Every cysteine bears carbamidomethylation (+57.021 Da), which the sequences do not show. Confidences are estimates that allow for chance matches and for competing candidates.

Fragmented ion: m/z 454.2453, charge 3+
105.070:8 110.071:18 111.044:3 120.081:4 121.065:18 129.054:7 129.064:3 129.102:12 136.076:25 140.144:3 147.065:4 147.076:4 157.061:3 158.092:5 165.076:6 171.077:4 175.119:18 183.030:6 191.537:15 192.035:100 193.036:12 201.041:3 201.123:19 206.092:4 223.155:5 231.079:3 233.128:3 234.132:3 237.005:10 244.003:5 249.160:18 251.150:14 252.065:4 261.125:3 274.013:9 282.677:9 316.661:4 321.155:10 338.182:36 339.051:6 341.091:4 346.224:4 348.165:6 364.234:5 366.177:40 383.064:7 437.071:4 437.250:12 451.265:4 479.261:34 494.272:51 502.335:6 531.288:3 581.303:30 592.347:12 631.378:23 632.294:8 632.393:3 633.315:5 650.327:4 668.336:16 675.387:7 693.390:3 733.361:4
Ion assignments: 175.119 (y1 +R); 338.182 (y2 +Y); 437.250 (y3 +V); 494.272 (y4 +G); 581.303 (y5 +S); 668.336 (y6 +S); 366.177 (b3 +DIH); 479.261 (b4 +L); 592.347 (b5 +L); 693.390 (b6 +T); 158.092 (y1-NH3); 321.155 (y2-NH3); 650.327 (y6-H2O); 348.165 (b3-H2O); 675.387 (b6-H2O); 201.123 (a2); 451.265 (a4); 223.155 (int. IH-CO); 251.150 (int. IH); 364.234 (int. IHL); 110.071 (immonium H); 136.076 (immonium Y)
Rank 1: DIHLLTSSGVYR, 99%
PTMs: none
Matched intensity: 51%
Bond coverage: 9 of 11
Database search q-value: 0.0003
Precursor neutral mass: 1359.714 Da
Order not shown by the fragments: D1-H3

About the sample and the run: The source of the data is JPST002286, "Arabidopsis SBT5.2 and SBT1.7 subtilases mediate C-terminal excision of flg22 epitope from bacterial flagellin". Sample details: organism: Arabidopsis thaliana; strain: Columbia; material: native 2D gel piece of submerged culture medium; genotype: wild type; medium: B5 liquid medium with 1% sucrose; extract: in-gel Lys-C/trypsin digest; in-gel activity: highest active spot. Proteolysis: trypsin. The spectra come from Q Exactive, and fragmentation was by HCD.